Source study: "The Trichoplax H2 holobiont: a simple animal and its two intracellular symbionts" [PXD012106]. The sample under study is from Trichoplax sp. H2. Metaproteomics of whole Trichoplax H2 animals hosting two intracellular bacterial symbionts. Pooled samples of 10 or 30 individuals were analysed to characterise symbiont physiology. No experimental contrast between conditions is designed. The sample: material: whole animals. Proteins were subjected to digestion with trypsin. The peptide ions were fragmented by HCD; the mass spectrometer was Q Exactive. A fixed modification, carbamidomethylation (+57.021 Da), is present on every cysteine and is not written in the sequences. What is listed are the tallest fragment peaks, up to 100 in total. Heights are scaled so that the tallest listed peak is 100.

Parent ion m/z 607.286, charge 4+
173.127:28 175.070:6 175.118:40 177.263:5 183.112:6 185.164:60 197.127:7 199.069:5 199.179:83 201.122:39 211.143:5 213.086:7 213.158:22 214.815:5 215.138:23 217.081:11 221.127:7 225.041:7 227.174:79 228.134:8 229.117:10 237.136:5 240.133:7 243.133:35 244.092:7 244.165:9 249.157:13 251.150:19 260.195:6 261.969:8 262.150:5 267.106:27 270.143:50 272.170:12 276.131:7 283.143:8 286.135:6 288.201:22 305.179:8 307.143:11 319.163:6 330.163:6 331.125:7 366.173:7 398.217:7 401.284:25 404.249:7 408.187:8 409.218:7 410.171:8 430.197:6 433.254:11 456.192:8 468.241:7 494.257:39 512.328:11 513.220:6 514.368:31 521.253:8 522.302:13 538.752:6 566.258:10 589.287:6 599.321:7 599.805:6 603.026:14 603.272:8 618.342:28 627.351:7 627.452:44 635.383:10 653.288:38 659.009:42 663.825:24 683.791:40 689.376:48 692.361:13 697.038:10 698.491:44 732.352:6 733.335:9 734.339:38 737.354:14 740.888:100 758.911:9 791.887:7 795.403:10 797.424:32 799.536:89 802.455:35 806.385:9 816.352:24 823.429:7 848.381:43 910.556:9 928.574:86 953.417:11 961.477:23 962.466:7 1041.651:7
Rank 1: RYIEGDNLVHEFHYSGTTCK
Certainty: 0.99
Alternatives: none
Chemical formula: C106H156N30O34S; Calculated mass: 2425.1121 Da; Bond coverage: 13 of 19; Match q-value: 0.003; Protein match: Cytosolic fatty-acid binding proteins domain-containing protein (TRIADDRAFT_64165, B3S4H2); Observed mass: 2425.115 Da; Specificity: one end was not made by the enzyme
Peaks accounted for:
ion	m/z
y2	307.143
y3	408.187
b3	433.254
y11(3+)	456.192
y5	566.258
parent-NH3(4+)	603.026
y15(3+)	603.272
y6	653.288
b11(2+)	663.825
y11(2+)	683.791
y12(2+)	733.335
b6	734.339
b12(2+)	737.354
y7	816.352
b7	848.381
y8	953.417
b8	961.477